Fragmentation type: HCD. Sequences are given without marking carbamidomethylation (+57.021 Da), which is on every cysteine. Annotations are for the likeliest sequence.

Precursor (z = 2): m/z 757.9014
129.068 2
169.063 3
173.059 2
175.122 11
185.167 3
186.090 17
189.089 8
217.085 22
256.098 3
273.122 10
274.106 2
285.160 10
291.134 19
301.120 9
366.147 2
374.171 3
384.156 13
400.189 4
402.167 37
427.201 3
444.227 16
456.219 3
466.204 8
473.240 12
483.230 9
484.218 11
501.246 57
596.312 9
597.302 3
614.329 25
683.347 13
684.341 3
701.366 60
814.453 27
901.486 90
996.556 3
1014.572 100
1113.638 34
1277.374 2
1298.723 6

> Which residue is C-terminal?
Arginine, written R.

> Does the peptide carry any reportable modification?
None to report.

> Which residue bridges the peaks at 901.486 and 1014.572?
For a gap of 113.086, the match is leucine or isoleucine (L/I), with residue mass 113.084.

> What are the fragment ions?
{"1014.57": "y10", "901.49": "y9", "701.37": "y7", "501.25": "y5", "402.17": "b4", "1113.64": "y11", "814.45": "y8", "614.33": "y6", "217.09": "b2", "186.09": "int(GQ)", "444.23": "y4", "683.35": "b7-H2O", "384.16": "b4-H2O", "484.22": "y5-NH3", "175.12": "y1", "285.16": "int(GQV)", "273.12": "y2-NH3", "301.12": "int(DGQ)", "596.31": "b6-H2O", "483.23": "b5-H2O", "189.09": "a2", "1298.72": "y13", "400.19": "int(DGQV)", "996.56": "b10-H2O", "374.17": "a4", "684.34": "y7-NH3", "427.20": "y4-NH3", "256.10": "b3-H2O", "597.30": "y6-NH3", "274.11": "b3", "173.06": "int(DG)"}

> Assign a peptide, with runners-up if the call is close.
{"TDGQVLSISLGPGDR": "99%"}

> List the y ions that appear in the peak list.
y1, y4, y5, y6, y7, y8, y9, y10, y11 and y13.